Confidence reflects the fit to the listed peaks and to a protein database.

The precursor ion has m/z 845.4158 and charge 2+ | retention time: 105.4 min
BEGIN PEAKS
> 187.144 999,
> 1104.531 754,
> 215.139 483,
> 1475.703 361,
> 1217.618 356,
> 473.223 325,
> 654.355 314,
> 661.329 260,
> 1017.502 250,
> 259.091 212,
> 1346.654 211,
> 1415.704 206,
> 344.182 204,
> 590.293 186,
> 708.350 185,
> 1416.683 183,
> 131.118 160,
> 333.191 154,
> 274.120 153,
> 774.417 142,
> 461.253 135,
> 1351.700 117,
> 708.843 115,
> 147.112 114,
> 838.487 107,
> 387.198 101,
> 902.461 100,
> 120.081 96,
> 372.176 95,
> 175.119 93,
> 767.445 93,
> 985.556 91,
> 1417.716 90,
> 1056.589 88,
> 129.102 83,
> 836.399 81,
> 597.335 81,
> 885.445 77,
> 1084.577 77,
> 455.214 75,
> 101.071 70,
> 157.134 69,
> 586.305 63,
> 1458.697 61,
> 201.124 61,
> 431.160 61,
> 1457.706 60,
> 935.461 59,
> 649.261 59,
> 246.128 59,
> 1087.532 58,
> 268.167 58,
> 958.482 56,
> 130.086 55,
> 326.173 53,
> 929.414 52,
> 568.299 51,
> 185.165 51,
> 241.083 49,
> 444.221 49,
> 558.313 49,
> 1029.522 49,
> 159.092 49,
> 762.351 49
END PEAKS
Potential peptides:
1) TIEELSDQLAEQWK - very strong
PTMs: none; Chemical formula: C74H116N18O27; Theoretical neutral mass: 1688.8257 Da; Mass error: -5.1 ppm; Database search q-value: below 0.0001; Precursor neutral mass: 1688.817 Da
Fragment assignments:
101.071	Imm-Q
129.102	y1-H2O
130.086	y1-NH3
147.112	y1
159.092	Imm-W
187.144	a2
201.124	internal-LS
215.139	b2
241.083	internal-EE-H2O
259.091	internal-EE
326.173	b3-H2O
333.191	y2
344.182	b3
372.176	internal-IEE
444.221	y3-NH3
455.214	b4-H2O
461.253	y3
473.223	b4
558.313	a5
568.299	b5-H2O
586.305	b5
590.293	y4
661.329	y5
774.417	y6
885.445	y7-NH3
902.461	y7
1017.502	y8
1029.522	b9
1104.531	y9
1217.618	y10
1346.654	y11
1457.706	y12-H2O
1458.697	y12-H2O 13C
1475.703	y12

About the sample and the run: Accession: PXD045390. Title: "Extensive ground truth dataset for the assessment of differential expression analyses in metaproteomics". Enzyme used for proteolysis: trypsin. For these measurements the instrument was Orbitrap Exploris 480 and fragmentation was done by HCD.